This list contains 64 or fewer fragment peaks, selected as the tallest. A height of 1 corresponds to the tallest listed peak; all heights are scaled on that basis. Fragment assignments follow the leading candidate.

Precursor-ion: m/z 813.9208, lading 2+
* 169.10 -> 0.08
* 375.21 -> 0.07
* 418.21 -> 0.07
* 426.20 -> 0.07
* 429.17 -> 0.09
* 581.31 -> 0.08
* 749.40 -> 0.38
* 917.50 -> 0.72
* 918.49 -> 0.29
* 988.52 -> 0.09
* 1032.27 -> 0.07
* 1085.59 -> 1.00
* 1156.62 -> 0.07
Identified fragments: 581.31: y5, 749.40: y7, 917.50: y9, 988.52: y10, 1085.59: y11, 1156.62: y12, 169.10: internal AP
Rank 1: LGAGGDAPAPAPAPAHTR
Reliability: fairly high, 90%
Modifications: none; Elemental formula: C70H111N23O22; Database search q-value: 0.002; Protein: Diacylglycerol O-acyltransferase 1 (Dgat1, Q9Z2A7); Position in protein: 43-60; Protein's organism: Mus musculus; Precursor neutral mass: 1625.827 Da; Cleavage: one end was not made by the enzyme; Residues the ladder does not order: L1-D6, P10-A11, P12-A13, P14-R18

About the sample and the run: organism=Mus musculus. Recorded for this sample: material: intestinal crypt protein extract; treatment: circDmbt1 RNA probe pull-down; extract: biotin RNA probe pull-down eluate. Cleavage enzyme: trypsin. Peptides were fragmented with HCD and the spectra were recorded on Q Exactive.